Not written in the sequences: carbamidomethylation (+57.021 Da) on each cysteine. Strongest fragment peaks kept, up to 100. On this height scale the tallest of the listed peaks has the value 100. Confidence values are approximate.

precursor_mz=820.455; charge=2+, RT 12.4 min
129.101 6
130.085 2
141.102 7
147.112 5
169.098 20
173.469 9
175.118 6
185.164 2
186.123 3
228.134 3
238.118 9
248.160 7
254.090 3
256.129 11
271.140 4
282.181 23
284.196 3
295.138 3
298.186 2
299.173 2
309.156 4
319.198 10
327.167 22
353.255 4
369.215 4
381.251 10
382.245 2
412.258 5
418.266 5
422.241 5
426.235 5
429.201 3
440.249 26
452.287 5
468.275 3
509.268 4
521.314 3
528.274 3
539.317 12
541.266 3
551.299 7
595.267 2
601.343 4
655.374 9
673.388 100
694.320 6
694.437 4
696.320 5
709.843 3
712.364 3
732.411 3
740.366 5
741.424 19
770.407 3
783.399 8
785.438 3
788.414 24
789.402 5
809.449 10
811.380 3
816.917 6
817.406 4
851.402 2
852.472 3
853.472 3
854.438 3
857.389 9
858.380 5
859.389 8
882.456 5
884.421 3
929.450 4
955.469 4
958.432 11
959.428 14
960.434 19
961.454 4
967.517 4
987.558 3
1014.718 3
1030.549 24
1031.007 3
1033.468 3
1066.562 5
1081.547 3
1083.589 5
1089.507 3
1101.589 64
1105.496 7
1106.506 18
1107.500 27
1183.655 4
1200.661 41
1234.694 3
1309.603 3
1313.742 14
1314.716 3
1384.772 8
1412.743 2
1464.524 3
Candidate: ASPALVAK[GG]DPGTVATK - near certain
Modifications: a diglycine remnant of ubiquitin on K8; Theoretical neutral mass: 1638.8941 Da; Share of listed intensity explained: 64%; Backbone bonds with an ion: 12 of 15; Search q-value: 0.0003; Source protein: Signal transducing adapter molecule 1 (Stam, P70297); Protein's organism: Mus musculus
Labelled peaks: 147.112: y1; 248.160: y2; 319.198: y3; 418.266: y4; 673.388: y7; 788.414: y8; 1030.549: y9; 1101.589: y10; 551.299: y10++; 1200.661: y11; 1313.742: y12; 1384.772: y13; 741.424: y14++; 256.129: b3; 327.167: b4; 440.249: b5; 539.317: b6; 967.517: b9; 129.101: y1-H2O; 130.085: y1-NH3; 655.374: y7-H2O; 770.407: y8-H2O; 1083.589: y10-H2O; 732.411: y14-H2O++; 238.118: b3-H2O; 309.156: b4-H2O; 422.241: b5-H2O; 521.314: b6-H2O; 228.134: a3; 299.173: a4; 412.258: a5; 141.102: internal PA-CO; 169.098: internal PA; 282.181: internal PAL; 284.196: internal ALV; 369.215: internal SPAL; 381.251: internal PALV; 426.235: internal PGTVA; 452.287: internal PALVA; 528.274: internal VAK[GG]D

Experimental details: Sample: Mus musculus. Experimental condition: material: liver tissue; health: hepatocellular carcinoma. Cleavage enzyme: trypsin. Acquisition details: instrument Orbitrap Fusion, fragmentation HCD.